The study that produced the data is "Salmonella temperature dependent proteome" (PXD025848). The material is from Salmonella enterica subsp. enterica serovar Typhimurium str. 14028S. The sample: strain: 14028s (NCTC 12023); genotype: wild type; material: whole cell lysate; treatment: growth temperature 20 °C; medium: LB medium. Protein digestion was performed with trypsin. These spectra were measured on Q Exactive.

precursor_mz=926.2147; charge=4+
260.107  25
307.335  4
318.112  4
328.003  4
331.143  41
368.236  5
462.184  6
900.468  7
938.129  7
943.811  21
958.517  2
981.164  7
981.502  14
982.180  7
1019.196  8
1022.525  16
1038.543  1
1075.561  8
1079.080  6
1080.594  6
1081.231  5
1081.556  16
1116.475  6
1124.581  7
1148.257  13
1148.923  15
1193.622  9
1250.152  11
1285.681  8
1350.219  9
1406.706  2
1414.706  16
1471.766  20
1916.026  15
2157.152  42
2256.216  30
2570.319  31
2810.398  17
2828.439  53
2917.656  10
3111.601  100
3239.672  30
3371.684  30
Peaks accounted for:
1022.525: y19++
2157.152: y20+ +I
1079.080: y20++
2256.216: y21+ +V
1250.152: y23++ +NE
2570.319: y24+ +A
1285.681: y24++
1350.219: y25++ +E
900.468: y25+++
2828.439: y26+ +E
1414.706: y26++
981.164: y27+++ +I
3111.601: y29+ +GL
3371.684: y31+ +ME
1124.581: y31+++
1148.257: y32+++ +A
260.107: b2+ +C(+57.02)V
331.143: b3+ +A
462.184: b4+ +M
2810.398: y26-H2O+
318.112: internal MEG
981.502: y27+++ isotope
Proposed sequence: C(+57.02)VAMEGLIEEANEVIESTEKNEVRDAALIAAAQK, probability 90%
Mods: carbamidomethylation on C1
Formula: C155H261N43O57S2
Mass error: +0.2 ppm
Intensity explained: 71%
Backbone bonds with an ion: 12 of 33
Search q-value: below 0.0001
Residues whose order the peaks leave open: C1-V2, G6-L7, N12-E13, E16-K34